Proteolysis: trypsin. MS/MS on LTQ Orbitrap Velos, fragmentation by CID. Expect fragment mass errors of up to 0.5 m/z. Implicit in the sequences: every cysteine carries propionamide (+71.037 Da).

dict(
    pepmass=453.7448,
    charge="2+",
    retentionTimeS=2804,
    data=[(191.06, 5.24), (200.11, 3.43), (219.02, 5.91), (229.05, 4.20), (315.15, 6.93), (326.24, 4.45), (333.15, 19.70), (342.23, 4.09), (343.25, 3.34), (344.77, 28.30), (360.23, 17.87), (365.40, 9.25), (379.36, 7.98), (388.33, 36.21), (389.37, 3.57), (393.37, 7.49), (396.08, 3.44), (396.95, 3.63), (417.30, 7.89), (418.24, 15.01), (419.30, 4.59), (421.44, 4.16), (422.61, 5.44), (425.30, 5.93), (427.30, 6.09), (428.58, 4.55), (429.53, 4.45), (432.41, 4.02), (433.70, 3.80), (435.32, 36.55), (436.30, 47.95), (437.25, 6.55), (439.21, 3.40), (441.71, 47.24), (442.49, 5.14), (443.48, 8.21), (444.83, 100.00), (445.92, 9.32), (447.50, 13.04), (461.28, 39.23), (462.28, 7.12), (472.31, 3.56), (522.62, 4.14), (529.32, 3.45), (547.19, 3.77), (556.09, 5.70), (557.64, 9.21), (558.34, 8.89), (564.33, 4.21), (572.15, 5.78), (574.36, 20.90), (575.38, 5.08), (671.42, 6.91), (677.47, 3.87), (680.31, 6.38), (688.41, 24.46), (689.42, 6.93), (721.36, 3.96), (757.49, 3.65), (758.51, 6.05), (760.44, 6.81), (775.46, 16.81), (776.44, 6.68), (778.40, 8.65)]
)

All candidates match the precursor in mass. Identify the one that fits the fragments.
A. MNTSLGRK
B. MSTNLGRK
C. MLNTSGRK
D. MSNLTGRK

Select D (MSNLTGRK). Ion matches (b and y): 6 for A, 9 for B, 6 for C and 12 for D.

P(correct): 0.99
Explained peaks:
y3: 360.23
y4: 461.28
y5: 574.36
y6: 688.41
y6++: 344.77
y7: 775.46
y7++: 388.33
b2: 219.02
b3: 333.15
b5: 547.19
b7: 760.44
y3-H2O: 342.23
y6-NH3: 671.42
y7-H2O: 757.49
b3-H2O: 315.15
b5-H2O: 529.32
a2: 191.06
a4: 418.24
parent-H2O++: 444.83
y4 isotope: 462.28
y5 isotope: 575.38
y6 isotope: 689.42
y7 isotope: 776.44